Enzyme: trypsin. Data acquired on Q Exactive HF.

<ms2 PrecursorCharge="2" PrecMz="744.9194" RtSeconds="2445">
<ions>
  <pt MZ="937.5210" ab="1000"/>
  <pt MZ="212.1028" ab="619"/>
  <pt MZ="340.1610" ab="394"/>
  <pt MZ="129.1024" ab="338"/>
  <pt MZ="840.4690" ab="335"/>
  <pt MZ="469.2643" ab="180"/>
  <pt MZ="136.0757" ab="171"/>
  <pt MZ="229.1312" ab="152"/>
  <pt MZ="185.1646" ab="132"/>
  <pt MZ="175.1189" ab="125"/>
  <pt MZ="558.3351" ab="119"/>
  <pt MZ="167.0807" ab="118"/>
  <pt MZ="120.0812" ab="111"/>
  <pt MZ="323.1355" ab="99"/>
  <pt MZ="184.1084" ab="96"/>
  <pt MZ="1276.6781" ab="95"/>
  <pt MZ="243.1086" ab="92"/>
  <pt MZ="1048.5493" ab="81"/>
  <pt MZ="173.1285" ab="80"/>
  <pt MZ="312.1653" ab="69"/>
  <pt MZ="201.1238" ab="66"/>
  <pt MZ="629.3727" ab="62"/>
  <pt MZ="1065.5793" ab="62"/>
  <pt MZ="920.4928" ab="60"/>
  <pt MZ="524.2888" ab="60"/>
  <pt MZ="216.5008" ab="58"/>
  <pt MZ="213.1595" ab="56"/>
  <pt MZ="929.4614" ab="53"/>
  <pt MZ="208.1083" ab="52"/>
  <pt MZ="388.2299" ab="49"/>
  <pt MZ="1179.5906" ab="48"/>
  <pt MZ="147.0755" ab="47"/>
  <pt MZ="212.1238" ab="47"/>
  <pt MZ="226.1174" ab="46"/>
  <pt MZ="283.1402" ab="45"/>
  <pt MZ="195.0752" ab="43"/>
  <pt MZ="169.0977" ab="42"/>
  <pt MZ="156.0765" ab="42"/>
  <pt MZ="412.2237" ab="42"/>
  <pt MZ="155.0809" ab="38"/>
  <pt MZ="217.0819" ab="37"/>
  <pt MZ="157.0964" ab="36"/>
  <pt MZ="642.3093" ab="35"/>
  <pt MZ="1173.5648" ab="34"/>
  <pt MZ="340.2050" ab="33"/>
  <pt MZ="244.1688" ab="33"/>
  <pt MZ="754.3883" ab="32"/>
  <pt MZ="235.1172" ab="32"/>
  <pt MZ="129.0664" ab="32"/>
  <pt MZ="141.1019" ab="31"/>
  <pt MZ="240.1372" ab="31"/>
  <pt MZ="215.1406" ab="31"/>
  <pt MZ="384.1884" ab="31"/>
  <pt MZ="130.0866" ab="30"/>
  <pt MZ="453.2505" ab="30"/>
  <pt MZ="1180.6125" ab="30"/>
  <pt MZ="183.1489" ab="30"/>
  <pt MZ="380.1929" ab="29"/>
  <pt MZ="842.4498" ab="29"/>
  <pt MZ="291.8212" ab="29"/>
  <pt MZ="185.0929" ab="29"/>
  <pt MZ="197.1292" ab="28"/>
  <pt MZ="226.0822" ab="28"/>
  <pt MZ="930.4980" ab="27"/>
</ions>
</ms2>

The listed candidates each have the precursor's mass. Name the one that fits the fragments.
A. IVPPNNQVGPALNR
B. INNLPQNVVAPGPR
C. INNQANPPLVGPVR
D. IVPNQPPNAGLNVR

Selected: D, IVPNQPPNAGLNVR.

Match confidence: 0.99
Peak assignments: 937.5210 [y9]; 340.1610 [int(PNQ)]; 840.4690 [y8]; 469.2643 [y9++]; 185.1646 [a2]; 175.1189 [y1]; 558.3351 [y5]; 1276.6781 [y12]; 243.1086 [int(NAG)]; 1048.5493 [y10-NH3]; 629.3727 [y6]; 1065.5793 [y10]; 920.4928 [y9-NH3]; 213.1595 [b2]; 388.2299 [y3]; 283.1402 [int(PNA)]; 412.2237 [y8-NH3++]; 380.1929 [int(PPNA)]; 842.4498 [b8-H2O]